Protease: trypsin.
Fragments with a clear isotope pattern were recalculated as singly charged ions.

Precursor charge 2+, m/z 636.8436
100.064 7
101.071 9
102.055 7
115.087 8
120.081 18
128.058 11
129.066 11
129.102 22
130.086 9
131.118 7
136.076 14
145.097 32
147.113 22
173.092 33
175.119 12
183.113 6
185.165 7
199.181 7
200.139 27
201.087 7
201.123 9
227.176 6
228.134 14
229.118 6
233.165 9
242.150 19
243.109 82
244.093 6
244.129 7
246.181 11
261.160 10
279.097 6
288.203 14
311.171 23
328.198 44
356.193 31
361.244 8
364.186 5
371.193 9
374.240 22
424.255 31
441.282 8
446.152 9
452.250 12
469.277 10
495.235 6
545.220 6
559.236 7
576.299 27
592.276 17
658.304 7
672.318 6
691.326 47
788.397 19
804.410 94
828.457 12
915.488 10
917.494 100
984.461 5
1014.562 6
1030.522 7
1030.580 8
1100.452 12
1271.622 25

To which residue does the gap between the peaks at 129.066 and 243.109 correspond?
Taking the difference yields 114.043, in agreement with asparagine (N), residue mass 114.043.

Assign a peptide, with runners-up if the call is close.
{"AGNILIDSDGAVK": "99%"}

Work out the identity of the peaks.
101.07 (a2+), 129.07 (b2+), 129.10 (y1-H2O+), 130.09 (y1-NH3+), 147.11 (y1+), 199.18 (internal IL-CO), 200.14 (internal NI-CO), 201.12 (internal ID-CO), 227.18 (internal IL), 228.13 (internal NI), 229.12 (internal ID), 243.11 (b3+), 244.09 (internal DGA), 246.18 (y2+), 328.20 (a4+), 356.19 (b4+), 374.24 (y4+), 441.28 (a5+), 452.25 (b5-NH3+), 469.28 (b5+), 576.30 (y6+), 691.33 (y7+), 804.41 (y8+), 917.49 (y9+), 1030.58 (y10+)

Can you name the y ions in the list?
y1, y2, y4, y6, y7, y8, y9 and y10.